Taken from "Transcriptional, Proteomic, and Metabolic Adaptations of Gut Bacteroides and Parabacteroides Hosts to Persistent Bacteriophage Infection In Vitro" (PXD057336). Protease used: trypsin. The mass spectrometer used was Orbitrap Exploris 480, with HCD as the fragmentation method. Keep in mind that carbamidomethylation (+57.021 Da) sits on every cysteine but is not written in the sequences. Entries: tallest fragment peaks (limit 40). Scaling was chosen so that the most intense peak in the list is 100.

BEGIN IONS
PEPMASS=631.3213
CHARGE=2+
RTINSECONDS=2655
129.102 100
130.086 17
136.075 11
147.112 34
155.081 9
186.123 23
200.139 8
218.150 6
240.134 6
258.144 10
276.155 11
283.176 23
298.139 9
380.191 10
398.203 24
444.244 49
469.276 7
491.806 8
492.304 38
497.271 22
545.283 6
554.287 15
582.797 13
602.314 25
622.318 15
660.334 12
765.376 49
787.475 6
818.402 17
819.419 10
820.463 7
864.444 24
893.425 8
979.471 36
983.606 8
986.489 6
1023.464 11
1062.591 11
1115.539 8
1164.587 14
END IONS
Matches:
1. PGKDVYGTPAEK (very high, 99%)
Monoisotopic mass: 1260.6350 Da | Precursor error: -5.5 ppm | Cleavages seen: 9 of 11 | Stretches of unproven order: G7-T8, P9-A10
Peak identities:
m/z 147.11: y(1)
m/z 276.16: y(2)
m/z 444.24: y(4)
m/z 602.31: y(6)
m/z 765.38: y(7)
m/z 864.44: y(8)
m/z 979.47: y(9)
m/z 554.29: y(10)^2+
m/z 1164.59: y(11)
m/z 582.80: y(11)^2+
m/z 155.08: b(2)
m/z 283.18: b(3)
m/z 398.20: b(4)
m/z 497.27: b(5)
m/z 660.33: b(6)
m/z 818.40: b(8)
m/z 986.49: b(10)
m/z 1115.54: b(11)
m/z 129.10: y(1)-H2O
m/z 130.09: y(1)-NH3
m/z 258.14: y(2)-H2O
m/z 380.19: b(4)-H2O
m/z 469.28: a(5)
m/z 622.32: prec-H2O^2+
m/z 186.12: int(GK)
m/z 298.14: int(PAE)
m/z 136.08: immonium Y